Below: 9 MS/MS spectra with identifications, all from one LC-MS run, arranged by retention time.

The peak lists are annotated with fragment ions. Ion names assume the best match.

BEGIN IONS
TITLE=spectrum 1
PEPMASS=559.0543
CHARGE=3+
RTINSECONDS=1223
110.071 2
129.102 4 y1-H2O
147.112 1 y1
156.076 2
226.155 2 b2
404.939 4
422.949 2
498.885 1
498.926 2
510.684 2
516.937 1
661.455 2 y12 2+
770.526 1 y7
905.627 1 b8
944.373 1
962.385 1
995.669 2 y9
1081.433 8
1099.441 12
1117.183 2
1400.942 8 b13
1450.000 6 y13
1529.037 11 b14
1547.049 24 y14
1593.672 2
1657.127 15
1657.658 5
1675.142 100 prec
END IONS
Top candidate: KPKVVKPKKAAPKKK
Probability: 99%
Alternatives: none

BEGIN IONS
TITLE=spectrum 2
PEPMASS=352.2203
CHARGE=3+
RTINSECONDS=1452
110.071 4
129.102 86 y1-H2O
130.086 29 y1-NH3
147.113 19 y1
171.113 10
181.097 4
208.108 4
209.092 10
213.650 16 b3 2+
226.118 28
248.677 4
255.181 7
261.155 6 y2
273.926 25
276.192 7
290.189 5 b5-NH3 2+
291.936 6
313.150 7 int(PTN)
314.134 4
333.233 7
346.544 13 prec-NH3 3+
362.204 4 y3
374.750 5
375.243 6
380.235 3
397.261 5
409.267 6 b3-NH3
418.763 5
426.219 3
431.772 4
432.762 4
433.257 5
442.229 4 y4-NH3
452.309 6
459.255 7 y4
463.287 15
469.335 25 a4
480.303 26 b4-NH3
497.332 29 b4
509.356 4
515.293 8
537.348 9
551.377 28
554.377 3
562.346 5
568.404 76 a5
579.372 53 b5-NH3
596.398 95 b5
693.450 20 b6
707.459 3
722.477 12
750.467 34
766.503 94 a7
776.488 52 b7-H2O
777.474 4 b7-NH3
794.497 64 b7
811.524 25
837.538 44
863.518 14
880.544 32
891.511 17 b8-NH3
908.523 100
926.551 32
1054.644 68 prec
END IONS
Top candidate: RLRAVPTNK
Probability: 99%
Alternatives: none

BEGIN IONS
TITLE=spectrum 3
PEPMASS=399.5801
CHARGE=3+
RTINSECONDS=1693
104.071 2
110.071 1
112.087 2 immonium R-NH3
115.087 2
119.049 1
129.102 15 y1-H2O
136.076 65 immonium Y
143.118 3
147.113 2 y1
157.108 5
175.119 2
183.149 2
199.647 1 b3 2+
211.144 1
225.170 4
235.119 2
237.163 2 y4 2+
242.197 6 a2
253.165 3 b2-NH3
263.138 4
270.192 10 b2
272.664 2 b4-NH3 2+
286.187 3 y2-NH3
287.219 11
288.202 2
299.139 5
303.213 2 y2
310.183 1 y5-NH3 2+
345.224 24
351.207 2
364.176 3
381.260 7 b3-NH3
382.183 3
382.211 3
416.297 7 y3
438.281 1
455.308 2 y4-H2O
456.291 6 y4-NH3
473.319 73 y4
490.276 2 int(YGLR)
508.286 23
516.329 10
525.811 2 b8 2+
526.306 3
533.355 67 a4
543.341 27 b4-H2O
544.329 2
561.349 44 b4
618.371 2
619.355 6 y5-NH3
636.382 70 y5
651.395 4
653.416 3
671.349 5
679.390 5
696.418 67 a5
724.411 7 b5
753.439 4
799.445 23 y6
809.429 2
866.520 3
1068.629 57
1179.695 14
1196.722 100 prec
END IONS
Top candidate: RLKYYGLRK
Probability: 99%
Alternatives: none

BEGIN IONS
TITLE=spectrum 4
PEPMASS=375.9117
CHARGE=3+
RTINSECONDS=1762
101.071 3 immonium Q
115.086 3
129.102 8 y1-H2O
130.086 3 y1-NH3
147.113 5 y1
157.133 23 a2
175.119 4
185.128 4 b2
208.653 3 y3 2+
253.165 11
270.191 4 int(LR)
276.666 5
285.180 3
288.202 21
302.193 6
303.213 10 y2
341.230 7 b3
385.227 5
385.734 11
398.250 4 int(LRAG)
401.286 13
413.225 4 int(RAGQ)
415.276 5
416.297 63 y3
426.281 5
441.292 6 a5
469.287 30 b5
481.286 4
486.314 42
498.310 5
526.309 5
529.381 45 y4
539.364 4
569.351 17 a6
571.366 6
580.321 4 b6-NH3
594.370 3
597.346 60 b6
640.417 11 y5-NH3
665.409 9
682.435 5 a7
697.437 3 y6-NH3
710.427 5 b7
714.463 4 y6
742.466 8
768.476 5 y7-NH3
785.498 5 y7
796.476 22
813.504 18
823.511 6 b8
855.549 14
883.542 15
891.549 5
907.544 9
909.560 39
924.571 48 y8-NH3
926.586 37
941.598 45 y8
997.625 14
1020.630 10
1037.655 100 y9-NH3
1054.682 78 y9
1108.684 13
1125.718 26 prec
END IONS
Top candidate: ALRAGQIIRK
Probability: 99%
Alternatives: none

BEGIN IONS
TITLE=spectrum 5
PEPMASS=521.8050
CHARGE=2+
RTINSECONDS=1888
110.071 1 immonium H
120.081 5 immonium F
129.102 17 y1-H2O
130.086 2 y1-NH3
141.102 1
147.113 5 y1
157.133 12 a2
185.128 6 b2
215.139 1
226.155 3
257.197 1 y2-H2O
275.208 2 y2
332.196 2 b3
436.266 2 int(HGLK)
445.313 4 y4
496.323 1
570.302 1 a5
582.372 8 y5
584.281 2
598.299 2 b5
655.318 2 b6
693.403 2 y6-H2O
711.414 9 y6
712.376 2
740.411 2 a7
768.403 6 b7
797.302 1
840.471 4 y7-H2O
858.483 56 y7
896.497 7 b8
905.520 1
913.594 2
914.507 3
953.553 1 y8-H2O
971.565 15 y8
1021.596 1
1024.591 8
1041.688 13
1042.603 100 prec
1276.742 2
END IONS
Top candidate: ALFEHGLKK
Probability: 99%
Alternatives: none

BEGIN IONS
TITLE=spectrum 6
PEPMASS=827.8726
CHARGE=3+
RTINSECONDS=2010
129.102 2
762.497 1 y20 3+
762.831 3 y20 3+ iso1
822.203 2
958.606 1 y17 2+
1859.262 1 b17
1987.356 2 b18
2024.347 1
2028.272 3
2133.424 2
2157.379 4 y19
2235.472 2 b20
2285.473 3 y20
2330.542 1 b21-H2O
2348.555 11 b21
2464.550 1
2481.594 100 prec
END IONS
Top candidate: PVKKLVVKGGKKKKQVLKFTLD
Probability: 90%
Alternatives: none

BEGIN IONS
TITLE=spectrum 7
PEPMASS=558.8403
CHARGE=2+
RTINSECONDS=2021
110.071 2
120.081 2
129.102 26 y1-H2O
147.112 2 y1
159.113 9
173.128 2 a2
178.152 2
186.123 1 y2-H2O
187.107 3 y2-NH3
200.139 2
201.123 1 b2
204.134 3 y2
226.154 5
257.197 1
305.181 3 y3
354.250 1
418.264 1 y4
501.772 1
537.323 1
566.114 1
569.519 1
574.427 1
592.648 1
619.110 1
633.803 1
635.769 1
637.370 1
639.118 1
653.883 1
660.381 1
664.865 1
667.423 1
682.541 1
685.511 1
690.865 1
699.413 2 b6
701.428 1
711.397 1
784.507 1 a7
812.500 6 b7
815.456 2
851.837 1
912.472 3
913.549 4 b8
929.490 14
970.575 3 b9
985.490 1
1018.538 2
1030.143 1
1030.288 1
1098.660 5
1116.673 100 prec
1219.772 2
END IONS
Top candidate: TVRTQILTGK
Probability: 90%
Alternatives: none

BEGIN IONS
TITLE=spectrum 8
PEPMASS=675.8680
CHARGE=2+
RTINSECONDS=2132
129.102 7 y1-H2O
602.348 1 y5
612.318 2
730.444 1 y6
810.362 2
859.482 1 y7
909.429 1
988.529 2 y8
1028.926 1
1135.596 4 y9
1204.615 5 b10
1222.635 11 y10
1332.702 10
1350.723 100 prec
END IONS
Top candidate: KSFEEKVENLK
Probability: 99%
Alternatives: none

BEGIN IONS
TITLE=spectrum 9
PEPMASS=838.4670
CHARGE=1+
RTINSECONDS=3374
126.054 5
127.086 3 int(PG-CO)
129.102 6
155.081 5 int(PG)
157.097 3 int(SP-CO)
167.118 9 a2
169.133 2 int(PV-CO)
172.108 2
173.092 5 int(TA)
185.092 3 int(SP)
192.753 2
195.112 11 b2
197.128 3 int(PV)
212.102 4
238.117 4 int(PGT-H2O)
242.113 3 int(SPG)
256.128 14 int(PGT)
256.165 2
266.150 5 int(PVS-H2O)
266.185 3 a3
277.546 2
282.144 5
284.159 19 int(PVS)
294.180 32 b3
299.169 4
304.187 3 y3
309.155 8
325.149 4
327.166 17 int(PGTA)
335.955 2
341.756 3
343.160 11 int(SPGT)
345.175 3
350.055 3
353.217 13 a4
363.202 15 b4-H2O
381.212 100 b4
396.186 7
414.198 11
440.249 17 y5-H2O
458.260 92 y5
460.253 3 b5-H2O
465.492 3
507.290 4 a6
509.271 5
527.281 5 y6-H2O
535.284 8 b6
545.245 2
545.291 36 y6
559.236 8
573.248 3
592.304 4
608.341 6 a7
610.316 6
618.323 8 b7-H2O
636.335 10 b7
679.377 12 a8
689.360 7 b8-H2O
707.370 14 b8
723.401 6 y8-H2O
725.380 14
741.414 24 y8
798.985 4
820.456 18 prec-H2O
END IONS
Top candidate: PPVSPGTAL
Probability: 99%
Alternatives: none

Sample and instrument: Source organism: Homo sapiens. Immunopeptidomics of the Jurkat T-cell leukemia line, in which HLA class I peptides were isolated after cell lysis with different detergents at concentrations above or below their critical micelle concentration. The data serve to test a computational pipeline that refines peptide-spectrum assignment using the HLA allele binding specificities of the cell line. The experiment did not involve protease digestion of the sample. Instrument | Orbitrap Fusion Lumos.